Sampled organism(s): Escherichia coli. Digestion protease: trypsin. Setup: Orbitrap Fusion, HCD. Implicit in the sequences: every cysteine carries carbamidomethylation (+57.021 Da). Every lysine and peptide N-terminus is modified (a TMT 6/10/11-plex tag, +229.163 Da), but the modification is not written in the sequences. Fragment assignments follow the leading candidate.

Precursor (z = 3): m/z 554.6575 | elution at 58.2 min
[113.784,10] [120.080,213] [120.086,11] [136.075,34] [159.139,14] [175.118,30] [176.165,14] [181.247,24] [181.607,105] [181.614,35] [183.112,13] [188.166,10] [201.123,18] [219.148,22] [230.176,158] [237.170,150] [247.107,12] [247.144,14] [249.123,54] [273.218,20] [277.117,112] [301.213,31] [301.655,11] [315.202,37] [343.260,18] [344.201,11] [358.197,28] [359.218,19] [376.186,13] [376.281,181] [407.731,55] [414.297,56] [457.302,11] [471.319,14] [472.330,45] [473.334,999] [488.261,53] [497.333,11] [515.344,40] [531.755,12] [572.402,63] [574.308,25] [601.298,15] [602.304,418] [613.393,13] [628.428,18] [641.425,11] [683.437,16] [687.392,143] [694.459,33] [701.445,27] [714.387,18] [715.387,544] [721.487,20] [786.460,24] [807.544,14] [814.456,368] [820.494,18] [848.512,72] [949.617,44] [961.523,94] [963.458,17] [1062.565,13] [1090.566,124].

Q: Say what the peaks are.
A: 376.28: y1, 473.33: y2, 237.17: y2++, 572.40: y3, 701.45: y4, 848.51: y5, 359.22: b1, 488.26: b2, 602.30: b3, 715.39: b4, 814.46: b5, 961.52: b6, 1090.57: b7, 683.44: y4-H2O, 574.31: a3, 687.39: a4, 786.46: a5, 247.14: VF internal, 120.08: immonium F

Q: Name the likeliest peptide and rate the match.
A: {"EENIVFEVPK": 0.99}